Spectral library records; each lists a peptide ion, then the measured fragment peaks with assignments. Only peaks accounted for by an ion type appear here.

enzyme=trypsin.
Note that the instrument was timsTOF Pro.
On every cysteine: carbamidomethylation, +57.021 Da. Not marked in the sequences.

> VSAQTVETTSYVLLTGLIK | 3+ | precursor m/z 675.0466
-----
- 1149.54; 4.19 b11-H2O
- 1106.67; 5.09 y10
- 1019.65; 8.97 y9
- 1004.48; 4.16 b10
- 986.48; 17.94 b10-H2O
- 874.51; 2.93 y16-H2O++
- 856.58; 37.87 y8
- 816.40; 9.12 b8
- 798.40; 12.73 b8-H2O
- 757.51; 100.00 y7
- 715.36; 10.60 b7
- 697.35; 7.43 b7-H2O
- 644.43; 51.03 y6
- 626.42; 3.42 y6-H2O
- 586.32; 5.24 b6
- 568.31; 13.78 b6-H2O
- 531.35; 46.97 y5
- 487.25; 9.12 b5
- 469.24; 6.66 b5-H2O
- 430.30; 10.39 y4
- 388.18; 2.87 internal SAQT
- 287.13; 3.73 internal SAQ
- 272.16; 4.04 internal LTG
- 260.20; 4.59 y2
-----
Confidence: near certain

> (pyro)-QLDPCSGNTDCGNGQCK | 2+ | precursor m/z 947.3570
-----
- 1669.60; 13.06 y15
- 1554.57; 100.00 y14
- 1536.54; 26.68 y14-H2O
- 1458.51; 6.60 y13 isotope
- 1457.51; 6.24 y13
- 1297.48; 7.39 y12
- 1279.46; 2.86 y12-H2O
- 1210.46; 10.94 y11
- 1193.44; 3.94 y11-NH3
- 1153.44; 5.82 y10
- 1136.40; 3.03 y10-NH3
- 1053.39; 2.19 b10-H2O
- 1039.39; 3.45 y9
- 956.37; 5.80 b9
- 921.31; 1.97 y8-NH3
- 855.32; 2.43 b8
- 826.79; 2.12 y15-NH3++
- 823.32; 13.61 y7
- 806.29; 2.75 y7-NH3
- 768.78; 12.83 y14-H2O++
- 684.27; 2.61 b6
- 663.29; 13.11 y6
- 646.26; 4.12 y6-NH3
- 606.26; 4.65 y5
- 597.23; 4.93 b5
- 516.18; 6.22 internal PCSGN
- 492.22; 3.61 y4
- 437.20; 6.16 b4
- 435.20; 1.50 y3
- 402.14; 1.57 internal PCSG
- 307.14; 3.28 y2
- 258.09; 3.65 internal PC
-----
Confidence: near certain